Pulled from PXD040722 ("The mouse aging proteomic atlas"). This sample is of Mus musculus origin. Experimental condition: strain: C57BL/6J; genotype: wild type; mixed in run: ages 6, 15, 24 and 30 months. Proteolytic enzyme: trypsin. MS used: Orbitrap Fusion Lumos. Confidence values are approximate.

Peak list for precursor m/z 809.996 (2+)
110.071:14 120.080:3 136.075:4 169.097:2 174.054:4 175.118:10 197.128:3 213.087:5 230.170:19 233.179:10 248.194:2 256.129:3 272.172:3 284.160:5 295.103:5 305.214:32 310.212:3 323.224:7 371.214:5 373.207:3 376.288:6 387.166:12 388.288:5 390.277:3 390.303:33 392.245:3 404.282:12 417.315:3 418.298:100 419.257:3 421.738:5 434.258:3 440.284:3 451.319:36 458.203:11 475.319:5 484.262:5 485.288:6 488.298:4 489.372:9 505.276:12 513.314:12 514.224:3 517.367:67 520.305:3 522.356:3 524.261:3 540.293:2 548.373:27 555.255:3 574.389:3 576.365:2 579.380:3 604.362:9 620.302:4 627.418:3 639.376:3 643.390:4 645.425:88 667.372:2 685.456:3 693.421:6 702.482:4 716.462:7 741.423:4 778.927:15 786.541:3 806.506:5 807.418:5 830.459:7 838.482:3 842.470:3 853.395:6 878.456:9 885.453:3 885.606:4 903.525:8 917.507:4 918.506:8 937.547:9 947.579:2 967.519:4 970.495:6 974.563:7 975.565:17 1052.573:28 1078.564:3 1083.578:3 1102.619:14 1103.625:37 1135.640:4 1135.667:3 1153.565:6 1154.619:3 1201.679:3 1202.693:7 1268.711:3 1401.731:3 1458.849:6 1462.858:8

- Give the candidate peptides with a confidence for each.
  1. [TMTpro]-IVPAW[Dioxidation]APPK[TMTpro] - probable, 90%

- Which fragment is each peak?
  169.097,internal-PA
197.128,internal-VP
305.214,intact tag
387.166,internal-PAW[Dioxidation]
390.303,a1+
418.298,b1+
451.319,y1+
458.203,internal-PAW[Dioxidation]A
489.372,a2+
517.367,b2+
548.373,y2+
555.255,internal-PAW[Dioxidation]AP
627.418,y3-H2O+
645.425,y3+
685.456,b4+
716.462,y4+
903.525,b5+
917.507,y5-NH3+
974.563,b6+
1102.619,y7+
1201.679,y8+